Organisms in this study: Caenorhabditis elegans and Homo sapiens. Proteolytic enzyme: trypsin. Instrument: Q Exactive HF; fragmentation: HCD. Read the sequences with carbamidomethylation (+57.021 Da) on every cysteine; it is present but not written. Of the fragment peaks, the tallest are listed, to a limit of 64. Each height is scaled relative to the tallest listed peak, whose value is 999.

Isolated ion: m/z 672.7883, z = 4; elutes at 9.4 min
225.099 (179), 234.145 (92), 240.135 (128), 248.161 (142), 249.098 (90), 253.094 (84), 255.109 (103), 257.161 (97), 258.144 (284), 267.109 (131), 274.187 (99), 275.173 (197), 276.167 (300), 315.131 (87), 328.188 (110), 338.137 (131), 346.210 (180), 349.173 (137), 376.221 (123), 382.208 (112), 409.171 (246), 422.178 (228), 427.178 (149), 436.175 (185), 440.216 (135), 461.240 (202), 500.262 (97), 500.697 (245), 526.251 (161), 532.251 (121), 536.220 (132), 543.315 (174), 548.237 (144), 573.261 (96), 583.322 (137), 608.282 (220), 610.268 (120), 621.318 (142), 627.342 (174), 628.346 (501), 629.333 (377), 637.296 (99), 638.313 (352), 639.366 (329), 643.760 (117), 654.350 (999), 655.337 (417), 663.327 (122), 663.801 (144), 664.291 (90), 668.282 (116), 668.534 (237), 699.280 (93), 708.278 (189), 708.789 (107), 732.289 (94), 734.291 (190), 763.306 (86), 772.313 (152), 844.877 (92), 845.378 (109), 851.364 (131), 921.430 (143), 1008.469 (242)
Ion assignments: 275.173: y(2), 376.221: y(3), 621.318: y(6), 921.430: y(9), 1008.469: y(10), 573.261: y(11)++, 637.296: y(12)++, 844.877: y(17)++, 225.099: b(2), 734.291: b(6), 436.175: b(7)++, 500.697: b(8)++, 536.220: b(9)++, 643.760: b(12)++, 708.278: b(13)++, 772.313: b(14)++, 257.161: y(2)-H2O, 258.144: y(2)-NH3, 427.178: b(7)-H2O++, 699.280: b(13)-H2O++, 763.306: b(14)-H2O++, 668.282: prec-H2O++++, 668.534: prec-NH3++++, 845.378: y(17)++ isotope
Candidate peptides:
1. HSQHEDHEASGAEQHSGQDSGTTQK | 0.99
PTMs: none
Molecular formula: C105H158N38O46
Monoisotopic mass: 2687.1192 Da
Error: +1.8 ppm
Matched intensity: 32%
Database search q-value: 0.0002
Protein match: AO13 ankyrin (unc-44, Q17343)
Protein positions: 1805-1829
Species: Caenorhabditis elegans
Measured neutral mass: 2687.124 Da
Order not fixed by the main ion series: H1-S2, Q3-D6, S10-A12, G17-D19, S20-T22, Q24-K25